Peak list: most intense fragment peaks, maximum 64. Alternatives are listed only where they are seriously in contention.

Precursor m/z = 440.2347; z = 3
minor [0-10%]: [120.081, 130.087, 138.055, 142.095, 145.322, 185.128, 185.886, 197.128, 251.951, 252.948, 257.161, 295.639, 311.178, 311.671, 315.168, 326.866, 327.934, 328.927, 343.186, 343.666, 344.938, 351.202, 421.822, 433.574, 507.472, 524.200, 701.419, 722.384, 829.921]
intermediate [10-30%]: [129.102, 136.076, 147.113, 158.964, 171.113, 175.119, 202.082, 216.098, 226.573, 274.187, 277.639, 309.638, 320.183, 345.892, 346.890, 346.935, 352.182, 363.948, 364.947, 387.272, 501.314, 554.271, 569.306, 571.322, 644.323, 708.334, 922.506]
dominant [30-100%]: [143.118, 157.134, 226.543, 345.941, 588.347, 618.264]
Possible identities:
1. AM(+15.99)RNELSNLVR - almost certain
Formula: C53H95N19O18S; Theoretical neutral mass: 1317.6823 Da; Explained intensity: 28%; Bonds covered: 6 of 10; Neutral mass: 1317.682 Da
Labelled peaks:
175.119  y1
257.161  y2-NH3
274.187  y2
309.638  b5²⁺
315.168  internal LSN
387.272  y3
501.314  y4
554.271  b5-CH4SO
571.322  y5-NH3
588.347  y5
618.264  b5
701.419  y6

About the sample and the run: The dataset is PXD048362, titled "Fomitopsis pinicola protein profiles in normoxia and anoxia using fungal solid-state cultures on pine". Organism: Fomitopsis pinicola. Proteolytic enzyme: trypsin. Acquisition was done on Orbitrap Exploris 480.